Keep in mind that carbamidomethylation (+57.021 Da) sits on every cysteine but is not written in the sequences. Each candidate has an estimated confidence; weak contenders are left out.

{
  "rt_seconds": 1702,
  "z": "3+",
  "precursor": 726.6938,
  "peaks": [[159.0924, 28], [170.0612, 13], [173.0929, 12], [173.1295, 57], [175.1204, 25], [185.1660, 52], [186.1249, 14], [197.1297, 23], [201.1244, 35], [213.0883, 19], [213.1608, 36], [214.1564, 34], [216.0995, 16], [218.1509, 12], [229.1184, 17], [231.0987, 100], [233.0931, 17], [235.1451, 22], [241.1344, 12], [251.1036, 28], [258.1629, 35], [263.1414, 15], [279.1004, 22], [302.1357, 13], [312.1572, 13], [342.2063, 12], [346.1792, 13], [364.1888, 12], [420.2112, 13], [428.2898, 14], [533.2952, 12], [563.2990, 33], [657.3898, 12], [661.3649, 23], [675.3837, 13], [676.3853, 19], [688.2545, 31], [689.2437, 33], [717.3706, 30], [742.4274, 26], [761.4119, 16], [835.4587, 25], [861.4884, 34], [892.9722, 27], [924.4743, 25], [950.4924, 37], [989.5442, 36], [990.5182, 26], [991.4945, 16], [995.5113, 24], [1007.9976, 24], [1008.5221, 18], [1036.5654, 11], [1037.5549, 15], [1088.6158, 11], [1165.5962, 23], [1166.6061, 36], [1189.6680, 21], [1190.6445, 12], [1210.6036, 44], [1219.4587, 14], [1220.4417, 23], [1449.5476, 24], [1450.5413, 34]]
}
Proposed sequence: YDDN[Deamidated]GEGITLFRPSHLTNK, moderate
Measured neutral mass: 2177.060 Da
Peak labels:
mz,ion
173.0929,y(3)-NH3^2
251.1036,a(2)
279.1004,b(2)
742.4274,y(13)^2
835.4587,y(15)^2
892.9722,y(16)^2
950.4924,y(17)^2
1007.9976,y(18)^2

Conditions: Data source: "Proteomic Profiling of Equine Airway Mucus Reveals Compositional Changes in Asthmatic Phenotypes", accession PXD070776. The specimen is from Equus caballus. Enzyme used for proteolysis: trypsin. Spectra from Q Exactive HF, fragmentation method HCD.